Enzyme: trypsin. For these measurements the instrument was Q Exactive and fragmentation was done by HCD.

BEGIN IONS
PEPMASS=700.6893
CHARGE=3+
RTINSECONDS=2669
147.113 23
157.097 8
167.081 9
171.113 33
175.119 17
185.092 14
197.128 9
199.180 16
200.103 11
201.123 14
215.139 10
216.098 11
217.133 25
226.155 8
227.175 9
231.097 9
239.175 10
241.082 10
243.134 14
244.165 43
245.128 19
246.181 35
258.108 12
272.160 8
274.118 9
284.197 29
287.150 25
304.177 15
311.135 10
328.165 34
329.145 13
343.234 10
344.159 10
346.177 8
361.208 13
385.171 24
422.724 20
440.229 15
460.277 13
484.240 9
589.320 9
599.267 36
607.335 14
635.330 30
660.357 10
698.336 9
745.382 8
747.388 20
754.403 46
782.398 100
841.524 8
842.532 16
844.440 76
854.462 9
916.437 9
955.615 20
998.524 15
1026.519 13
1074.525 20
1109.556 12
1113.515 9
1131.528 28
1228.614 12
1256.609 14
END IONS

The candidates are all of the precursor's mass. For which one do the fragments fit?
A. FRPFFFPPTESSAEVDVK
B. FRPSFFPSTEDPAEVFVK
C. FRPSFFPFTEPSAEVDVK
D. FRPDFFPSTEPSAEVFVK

C
b and y ion matches: 8 for A, 7 for B, 16 for C and 4 for D.

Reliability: 0.99
Fragment assignments: 147.113 -> y1, 246.181 -> y2, 287.150 -> b2-NH3, 304.177 -> b2, 328.165 -> internal-PFT-H2O, 346.177 -> internal-PFT, 361.208 -> y3, 385.171 -> internal-EPSA, 422.724 -> y8^2+, 440.229 -> b7^2+, 460.277 -> y4, 484.240 -> internal-PSAEV, 589.320 -> y5, 599.267 -> internal-PSAEVD, 607.335 -> a5, 635.330 -> b5, 660.357 -> y6, 747.388 -> y7, 754.403 -> a6, 782.398 -> b6, 844.440 -> y8, 998.524 -> a8, 1026.519 -> b8, 1074.525 -> y10, 1109.556 -> b9-H2O, 1228.614 -> a10, 1256.609 -> b10